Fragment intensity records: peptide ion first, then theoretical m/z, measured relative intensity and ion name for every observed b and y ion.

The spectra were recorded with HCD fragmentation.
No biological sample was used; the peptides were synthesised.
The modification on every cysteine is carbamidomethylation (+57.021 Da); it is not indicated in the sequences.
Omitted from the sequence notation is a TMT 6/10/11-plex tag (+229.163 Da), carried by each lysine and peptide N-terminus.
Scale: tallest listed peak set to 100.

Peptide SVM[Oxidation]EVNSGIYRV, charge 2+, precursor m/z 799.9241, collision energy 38
<peaks>
- 274.187;9 <y2>
- 317.202;100 <b1>
- 416.271;53 <b2>
- 437.251;9 <y3>
- 563.306;6 <b3>
- 607.356;19 <y5>
- 692.349;25 <b4>
- 694.388;14 <y6>
- 741.385;10 <b11^2>
- 808.431;29 <y7>
- 905.460;6 <b6>
- 907.500;35 <y8>
- 992.492;5 <b7>
- 1036.542;20 <y9>
- 1049.513;16 <b8>
- 1162.598;9 <b9>
- 1282.646;8 <y11>
</peaks>

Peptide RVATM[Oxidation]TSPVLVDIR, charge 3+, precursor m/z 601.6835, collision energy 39
<peaks>
- 175.119;16 <y1>
- 193.639;1 <b1^2>
- 288.203;100 <y2>
- 329.216;2 <b4^2>
- 386.271;1 <b1>
- 402.734;3 <b5^2>
- 403.230;3 <y3>
- 406.255;2 <y7^2>
- 449.771;1 <y8^2>
- 453.257;3 <b6^2>
- 496.773;9 <b7^2>
- 502.298;3 <y4>
- 545.300;3 <b8^2>
- 594.834;10 <b9^2>
- 615.382;8 <y5>
- 651.376;5 <b10^2>
- 714.451;4 <y6>
- 758.424;4 <b12^2>
- 811.504;11 <y7>
- 898.536;4 <y8>
- 992.540;1 <b7>
- 999.583;1 <y9>
</peaks>

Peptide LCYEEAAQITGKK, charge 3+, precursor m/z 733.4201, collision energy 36
<peaks>
- 343.254;56 <b1>
- 367.270;5 <y2^2>
- 376.276;47 <y1>
- 395.781;23 <y3^2>
- 446.305;42 <y4^2>
- 502.847;30 <y5^2>
- 503.285;39 <b2>
- 566.876;29 <y6^2>
- 602.395;25 <y7^2>
- 637.913;33 <y8^2>
- 666.348;28 <b3>
- 702.435;27 <y9^2>
- 766.956;24 <y10^2>
- 790.555;59 <y3>
- 795.391;51 <b4>
- 848.488;25 <y11^2>
- 891.603;100 <y4>
- 911.992;19 <b12^2>
- 924.433;75 <b5>
- 928.503;54 <y12^2>
- 995.471;55 <b6>
- 1004.687;41 <y5>
- 1066.508;59 <b7>
- 1132.745;21 <y6>
- 1194.566;50 <b8>
- 1203.782;21 <y7>
- 1274.820;12 <y8>
- 1307.650;22 <b9>
- 1403.862;7 <y9>
- 1408.698;6 <b10>
- 1532.905;4 <y10>
- 1695.968;2 <y11>
</peaks>